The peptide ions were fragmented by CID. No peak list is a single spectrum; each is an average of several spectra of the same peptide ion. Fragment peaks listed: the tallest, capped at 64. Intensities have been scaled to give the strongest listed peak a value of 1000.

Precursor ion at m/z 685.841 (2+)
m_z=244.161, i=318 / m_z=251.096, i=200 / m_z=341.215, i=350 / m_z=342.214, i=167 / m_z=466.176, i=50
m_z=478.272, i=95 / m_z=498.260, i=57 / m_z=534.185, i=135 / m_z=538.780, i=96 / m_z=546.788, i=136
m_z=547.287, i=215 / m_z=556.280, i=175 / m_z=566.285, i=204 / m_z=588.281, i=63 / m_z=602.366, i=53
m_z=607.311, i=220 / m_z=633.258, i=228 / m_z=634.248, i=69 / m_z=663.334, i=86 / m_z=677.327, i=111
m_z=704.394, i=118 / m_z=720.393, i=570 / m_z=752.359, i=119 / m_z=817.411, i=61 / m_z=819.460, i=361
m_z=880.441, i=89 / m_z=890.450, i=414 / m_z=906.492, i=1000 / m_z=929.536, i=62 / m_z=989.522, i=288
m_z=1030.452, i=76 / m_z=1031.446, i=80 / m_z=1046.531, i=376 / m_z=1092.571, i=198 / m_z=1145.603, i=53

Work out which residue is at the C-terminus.
Lysine, symbol K.

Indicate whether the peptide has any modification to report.
Nope.

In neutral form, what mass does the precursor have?
1369.667 Da. Working: subtract the proton mass 1.00728 from the m/z, then multiply by 2.

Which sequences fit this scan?
DYWSVLEHPPK
Chance of being right: 0.99

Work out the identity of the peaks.
y2 at 244.161, a2 at 251.096, y3 at 341.215, y3 isotope at 342.214, y4 at 478.272, b4-18 at 534.185, y9^2+ at 546.788, y5 at 607.311, b5-18 at 633.258, y6 at 720.393, y7 at 819.460, y8 at 906.492, b8 at 1030.452, b8 isotope at 1031.446, y9 at 1092.571

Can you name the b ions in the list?
b8.